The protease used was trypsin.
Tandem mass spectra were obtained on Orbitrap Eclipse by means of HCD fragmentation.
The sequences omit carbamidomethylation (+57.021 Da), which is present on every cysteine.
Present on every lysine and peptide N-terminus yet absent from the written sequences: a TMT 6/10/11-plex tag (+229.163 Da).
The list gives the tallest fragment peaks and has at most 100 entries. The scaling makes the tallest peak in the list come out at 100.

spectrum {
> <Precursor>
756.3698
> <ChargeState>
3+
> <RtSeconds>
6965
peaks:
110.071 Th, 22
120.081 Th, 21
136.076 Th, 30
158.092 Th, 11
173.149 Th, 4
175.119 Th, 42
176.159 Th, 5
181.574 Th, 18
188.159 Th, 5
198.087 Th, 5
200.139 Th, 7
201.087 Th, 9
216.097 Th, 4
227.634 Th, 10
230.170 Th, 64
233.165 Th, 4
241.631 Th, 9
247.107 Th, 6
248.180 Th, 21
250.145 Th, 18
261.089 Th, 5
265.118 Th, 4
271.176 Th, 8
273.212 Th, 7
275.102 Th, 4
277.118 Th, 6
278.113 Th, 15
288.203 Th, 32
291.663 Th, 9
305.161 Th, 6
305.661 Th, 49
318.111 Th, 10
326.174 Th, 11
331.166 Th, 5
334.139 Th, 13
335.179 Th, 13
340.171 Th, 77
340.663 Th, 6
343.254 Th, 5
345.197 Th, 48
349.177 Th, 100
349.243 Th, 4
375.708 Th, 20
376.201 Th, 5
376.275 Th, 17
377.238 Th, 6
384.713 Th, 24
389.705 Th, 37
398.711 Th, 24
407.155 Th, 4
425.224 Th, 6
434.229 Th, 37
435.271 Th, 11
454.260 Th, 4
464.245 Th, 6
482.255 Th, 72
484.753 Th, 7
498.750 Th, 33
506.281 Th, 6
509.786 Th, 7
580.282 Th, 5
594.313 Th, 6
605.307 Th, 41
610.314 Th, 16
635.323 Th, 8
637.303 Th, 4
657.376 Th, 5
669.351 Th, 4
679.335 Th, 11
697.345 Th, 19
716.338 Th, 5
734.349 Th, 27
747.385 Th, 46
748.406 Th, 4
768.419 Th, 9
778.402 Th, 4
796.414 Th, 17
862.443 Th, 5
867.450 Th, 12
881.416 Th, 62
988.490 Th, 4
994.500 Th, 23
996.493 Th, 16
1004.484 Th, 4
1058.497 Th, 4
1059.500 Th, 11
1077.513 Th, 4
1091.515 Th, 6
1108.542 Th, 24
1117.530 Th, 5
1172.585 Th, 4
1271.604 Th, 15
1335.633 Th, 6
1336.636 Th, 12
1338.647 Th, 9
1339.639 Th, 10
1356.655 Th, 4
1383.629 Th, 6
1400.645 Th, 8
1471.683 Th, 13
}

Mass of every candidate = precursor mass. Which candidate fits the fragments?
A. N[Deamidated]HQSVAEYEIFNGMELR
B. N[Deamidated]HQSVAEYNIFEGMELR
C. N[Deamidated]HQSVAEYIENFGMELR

Option B: N[Deamidated]HQSVAEYNIFEGMELR. Matched b and y ion counts: 21 for A, 25 for B and 21 for C.

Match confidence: 0.99
Identified fragments: 110.071 immonium H, 120.081 immonium F, 136.076 immonium Y, 158.092 y(1)-NH3, 175.119 y(1), 198.087 QS-H2O internal, 201.087 AE internal, 216.097 QS internal, 230.170 intact tag, 241.631 b(2)²⁺, 261.089 ME internal, 271.176 y(2)-NH3, 277.118 FE internal, 278.113 YN internal, 288.203 y(2), 305.661 b(3)²⁺, 318.111 EGM internal, 334.139 FEG internal, 340.171 b(4)-H2O²⁺, 340.663 b(4)-NH3²⁺, 345.197 b(1), 349.177 b(4)²⁺, 389.705 b(5)-H2O²⁺, 398.711 b(5)²⁺, 407.155 EYN internal, 425.224 b(6)-H2O²⁺, 434.229 b(6)²⁺, 454.260 a(2), 464.245 b(2)-H2O, 482.255 b(2), 498.750 b(7)²⁺, 580.282 b(8)²⁺, 605.307 y(5), 610.314 b(3), 637.303 b(9)²⁺, 669.351 a(4), 679.335 b(4)-H2O, 697.345 b(4), 716.338 y(6)-H2O, 734.349 y(6), 768.419 a(5), 778.402 b(5)-H2O, 796.414 b(5), 867.450 b(6), 881.416 y(7), 994.500 y(8), 996.493 b(7), 1091.515 y(9)-NH3, 1108.542 y(9), 1271.604 y(10), 1383.629 y(11)-NH3, 1400.645 y(11), 1471.683 y(12)